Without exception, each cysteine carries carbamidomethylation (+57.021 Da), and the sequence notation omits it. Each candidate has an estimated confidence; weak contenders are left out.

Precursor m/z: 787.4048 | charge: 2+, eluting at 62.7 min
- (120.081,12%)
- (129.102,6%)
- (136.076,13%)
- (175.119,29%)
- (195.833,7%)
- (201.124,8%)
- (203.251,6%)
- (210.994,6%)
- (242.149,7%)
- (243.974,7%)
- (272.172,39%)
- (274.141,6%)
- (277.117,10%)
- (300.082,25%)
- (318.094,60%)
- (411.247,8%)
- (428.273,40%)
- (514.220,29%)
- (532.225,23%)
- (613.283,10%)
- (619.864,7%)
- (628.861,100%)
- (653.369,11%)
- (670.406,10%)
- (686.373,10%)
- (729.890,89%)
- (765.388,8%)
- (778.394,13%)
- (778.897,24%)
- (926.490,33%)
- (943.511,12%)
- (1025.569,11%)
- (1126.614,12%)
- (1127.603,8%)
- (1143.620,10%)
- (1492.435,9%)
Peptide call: DSDITVCILERPR (confidence 99%)
Elemental formula: C65H112N20O23S
Calculated mass: 1572.7930 Da
Mass error: +1.3 ppm
Protein match: Fructose-1,6-bisphosphatase (Pden_1876, A1B377)
Position in protein: 162-174
Taxon: Paracoccus denitrificans
Measured neutral mass: 1572.795 Da
Fragment annotation:
m/z 175.119: y1
m/z 201.124: internal TV
m/z 272.172: y2
m/z 300.082: b3-H2O
m/z 318.094: b3
m/z 411.247: y3-NH3
m/z 428.273: y3
m/z 514.220: b5-H2O
m/z 532.225: b5
m/z 613.283: b6-H2O
m/z 628.861: y10++
m/z 653.369: y5-NH3
m/z 670.406: y5
m/z 686.373: y11++
m/z 729.890: y12++
m/z 778.394: p-H2O++
m/z 778.897: p-NH3++
m/z 926.490: y7-NH3
m/z 943.511: y7
m/z 1126.614: y9-NH3
m/z 1143.620: y9

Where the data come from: Species: Paracoccus denitrificans PD1222. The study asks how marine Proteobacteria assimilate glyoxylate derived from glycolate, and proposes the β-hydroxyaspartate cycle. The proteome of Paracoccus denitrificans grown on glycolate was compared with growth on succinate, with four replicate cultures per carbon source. Mid-exponential cells in minimal medium with succinate or glycolate; SDS lysis with heat and sonication, TCEP reduction, iodoacetamide alkylation, SP3 cleanup, trypsin digestion, C18 desalting; LC-MS/MS on Q Exactive. The sample: strain: PD1222; material: cells; time: mid-exponential phase; extract: SDS lysate, tryptic peptides (SP3). The digestion used trypsin. Mass spectrometer used: Q Exactive.